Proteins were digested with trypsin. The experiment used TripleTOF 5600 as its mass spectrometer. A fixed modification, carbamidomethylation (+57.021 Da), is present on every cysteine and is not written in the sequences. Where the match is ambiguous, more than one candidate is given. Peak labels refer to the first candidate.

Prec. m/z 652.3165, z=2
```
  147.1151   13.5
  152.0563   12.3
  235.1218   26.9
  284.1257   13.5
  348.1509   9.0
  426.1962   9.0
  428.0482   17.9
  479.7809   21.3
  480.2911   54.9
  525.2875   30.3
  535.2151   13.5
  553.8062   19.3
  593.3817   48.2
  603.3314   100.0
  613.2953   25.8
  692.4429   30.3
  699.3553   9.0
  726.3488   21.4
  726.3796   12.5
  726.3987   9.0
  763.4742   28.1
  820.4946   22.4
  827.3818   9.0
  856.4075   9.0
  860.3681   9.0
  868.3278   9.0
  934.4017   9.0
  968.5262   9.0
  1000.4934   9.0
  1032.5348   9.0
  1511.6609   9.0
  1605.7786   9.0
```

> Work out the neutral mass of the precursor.
From (m/z − 1.00728) × 2 we get 1302.618 Da.

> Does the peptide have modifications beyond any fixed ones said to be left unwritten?
Yes, the peptide has phosphorylation on S3.

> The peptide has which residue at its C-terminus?
The residue is lysine (K).

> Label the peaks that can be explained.
147.12 y1
480.29 y4
593.38 y5
692.44 y6
763.47 y7
820.49 y8
525.29 y10-98^2
726.35 b8-98
603.33 precursor-98^2

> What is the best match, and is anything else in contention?
VGS[Phospho]CGAVLPHVK
Certainty: 99%
Could also be: none in contention

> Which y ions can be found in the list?
y1, y4, y5, y6, y7 and y8.

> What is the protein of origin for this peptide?
Purine nucleoside phosphorylase DeoD-type (deoD, P0ABP9), residues 89 to 100.

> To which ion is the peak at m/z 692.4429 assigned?
m/z 692.4429 is due to y6, that is, the last 6 residues (VLPHVK), charge 1+.

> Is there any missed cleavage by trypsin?
No site was missed.